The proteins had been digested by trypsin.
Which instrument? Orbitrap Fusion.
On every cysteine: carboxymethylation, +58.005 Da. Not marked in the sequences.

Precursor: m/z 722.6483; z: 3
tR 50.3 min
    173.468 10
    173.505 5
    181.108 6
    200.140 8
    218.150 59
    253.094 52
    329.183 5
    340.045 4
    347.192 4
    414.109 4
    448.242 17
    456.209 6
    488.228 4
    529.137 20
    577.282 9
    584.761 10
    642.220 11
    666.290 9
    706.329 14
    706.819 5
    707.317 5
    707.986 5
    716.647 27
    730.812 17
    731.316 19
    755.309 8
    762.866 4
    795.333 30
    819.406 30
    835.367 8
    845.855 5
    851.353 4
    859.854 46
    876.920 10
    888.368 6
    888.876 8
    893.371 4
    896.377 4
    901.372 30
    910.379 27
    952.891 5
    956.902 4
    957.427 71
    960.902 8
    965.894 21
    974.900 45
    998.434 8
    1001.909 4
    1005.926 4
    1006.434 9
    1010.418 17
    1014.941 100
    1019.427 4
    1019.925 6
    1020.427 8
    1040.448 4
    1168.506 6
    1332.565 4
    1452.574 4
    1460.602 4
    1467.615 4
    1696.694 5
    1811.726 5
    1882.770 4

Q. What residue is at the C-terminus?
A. K, lysine.

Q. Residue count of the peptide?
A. 17 amino acid residues.

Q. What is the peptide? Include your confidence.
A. HDCDLLREQYEEETEAK
Confidence: near certain
Next best: none found

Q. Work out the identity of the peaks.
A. [(200.140, "y2-H2O+"), (218.150, "y2+"), (253.094, "b2+"), (329.183, "y3-H2O+"), (347.192, "y3+"), (414.109, "b3+"), (448.242, "y4+"), (456.209, "b7++"), (529.137, "b4+"), (577.282, "y5+"), (584.761, "b9++"), (642.220, "b5+"), (666.290, "b10++"), (706.329, "y6+"), (716.647, "p-H2O+++"), (730.812, "b11++"), (731.316, "b11++ isotope"), (755.309, "b6+"), (762.866, "y12++"), (795.333, "b12++"), (819.406, "y13++"), (835.367, "y7+"), (859.854, "b13++"), (876.920, "y14++"), (901.372, "b14-H2O++"), (910.379, "b14++"), (957.427, "y15++"), (965.894, "b15-H2O++"), (974.900, "b15++"), (998.434, "y8+"), (1001.909, "b16-NH3++"), (1006.434, "y16-NH3++"), (1010.418, "b16++"), (1014.941, "y16++"), (1040.448, "b8+"), (1168.506, "b9+"), (1460.602, "b11+")]